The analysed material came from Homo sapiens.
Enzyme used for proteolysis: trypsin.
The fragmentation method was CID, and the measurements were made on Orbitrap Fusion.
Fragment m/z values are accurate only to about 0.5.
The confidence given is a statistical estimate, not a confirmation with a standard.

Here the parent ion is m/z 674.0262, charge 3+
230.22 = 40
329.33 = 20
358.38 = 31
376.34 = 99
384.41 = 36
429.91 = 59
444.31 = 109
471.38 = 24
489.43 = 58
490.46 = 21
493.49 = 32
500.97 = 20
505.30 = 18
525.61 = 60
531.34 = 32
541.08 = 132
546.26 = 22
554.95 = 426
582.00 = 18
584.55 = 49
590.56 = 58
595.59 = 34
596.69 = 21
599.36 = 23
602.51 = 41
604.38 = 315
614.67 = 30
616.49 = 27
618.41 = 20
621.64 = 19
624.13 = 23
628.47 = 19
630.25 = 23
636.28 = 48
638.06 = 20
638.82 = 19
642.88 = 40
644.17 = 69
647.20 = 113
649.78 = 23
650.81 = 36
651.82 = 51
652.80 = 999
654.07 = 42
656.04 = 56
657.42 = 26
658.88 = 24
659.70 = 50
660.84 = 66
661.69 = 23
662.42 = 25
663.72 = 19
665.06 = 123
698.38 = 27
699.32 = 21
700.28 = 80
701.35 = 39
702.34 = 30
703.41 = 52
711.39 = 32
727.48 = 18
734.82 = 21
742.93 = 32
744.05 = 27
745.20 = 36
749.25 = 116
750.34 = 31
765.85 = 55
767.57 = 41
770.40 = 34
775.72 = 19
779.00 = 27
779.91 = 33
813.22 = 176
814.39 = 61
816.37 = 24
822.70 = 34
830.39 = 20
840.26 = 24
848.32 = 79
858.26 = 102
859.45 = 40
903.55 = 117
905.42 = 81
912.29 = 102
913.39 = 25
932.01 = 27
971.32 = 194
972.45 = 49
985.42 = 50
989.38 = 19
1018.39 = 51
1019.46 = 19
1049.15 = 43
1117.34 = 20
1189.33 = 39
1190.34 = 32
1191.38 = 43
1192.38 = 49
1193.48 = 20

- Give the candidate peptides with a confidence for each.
  - [TMT6plex]-QLLNC[Carbamidomethyl]LHVITM[Oxidation]YNR: 0.99

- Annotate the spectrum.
  700.28 (y5), 813.22 (y6), 912.29 (y7), 698.38 (b4), 858.26 (b5), 971.32 (b6), 604.38 (b8++), 652.80 (y10-H2O++), 554.95 (b7++ or y13+++), 701.35 (y5 isotope), 814.39 (y6 isotope), 859.45 (b5 isotope), 913.39 (y7 isotope), 972.45 (b6 isotope)

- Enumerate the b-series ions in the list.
  b4, b5, b6 and b8.

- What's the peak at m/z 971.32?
  You are looking at b6 at m/z 971.32, which corresponds to the first 6 residues (QLLNCL), charge 1+.

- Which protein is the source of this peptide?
  Glycogen phosphorylase, liver form (PYGL, P06737), residues 577 to 590.

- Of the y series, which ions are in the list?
  y5, y6 and y7.